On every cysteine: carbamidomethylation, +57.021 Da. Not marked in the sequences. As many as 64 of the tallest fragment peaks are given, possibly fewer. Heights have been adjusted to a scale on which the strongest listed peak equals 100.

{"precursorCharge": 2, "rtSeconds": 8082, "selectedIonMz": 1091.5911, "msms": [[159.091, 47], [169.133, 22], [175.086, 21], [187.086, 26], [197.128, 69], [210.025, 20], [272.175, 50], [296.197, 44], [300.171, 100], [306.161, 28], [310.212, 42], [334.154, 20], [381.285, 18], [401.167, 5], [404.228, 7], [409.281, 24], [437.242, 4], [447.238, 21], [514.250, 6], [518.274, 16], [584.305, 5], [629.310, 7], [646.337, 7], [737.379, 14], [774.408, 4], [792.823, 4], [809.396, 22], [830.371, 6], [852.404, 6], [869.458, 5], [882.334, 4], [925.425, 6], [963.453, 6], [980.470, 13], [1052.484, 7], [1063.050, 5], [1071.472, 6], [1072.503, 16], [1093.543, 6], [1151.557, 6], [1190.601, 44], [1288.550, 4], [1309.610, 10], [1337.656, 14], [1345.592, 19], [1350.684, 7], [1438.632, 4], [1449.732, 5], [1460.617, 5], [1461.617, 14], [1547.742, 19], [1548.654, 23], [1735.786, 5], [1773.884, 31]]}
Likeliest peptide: VPVLPEPLFPIQDNFDLTK [0.99]
Modified residues: none
Theoretical neutral mass: 2181.1722 Da
Matched intensity: 38%
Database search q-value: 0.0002
Order taken from the database: V1-P2, P5-E6, P7-L8, N14-K19
Assignments:
| m/z | ion |
|---|---|
| 197.13 | b2 |
| 1190.60 | y10 |
| 296.20 | b3 |
| 310.21 | PVL internal |
| 1773.88 | y15 |
| 409.28 | b4 |
| 169.13 | a2 |
| 381.29 | a4 |
| 737.38 | y6 |
| 1337.66 | y11 |
| 980.47 | y8 |
| 963.45 | y8-NH3 |
| 852.40 | y7 |
| 1093.54 | y9 |
| 584.31 | PEPLF internal |
| 774.41 | y13++ |

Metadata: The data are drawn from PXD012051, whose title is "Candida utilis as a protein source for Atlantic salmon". The material is from Salmo salar. Plasma diluted to 40 µg protein, in-solution trypsin digestion, ZipTip C18 cleanup; nanoLC on 50 cm Acclaim PepMap C18 coupled to Q Exactive, DDA top-10 HCD, label-free MS1 quantification with MaxQuant. Sample conditions: material: blood plasma. Proteins were proteolysed with trypsin. Instrument = Q Exactive.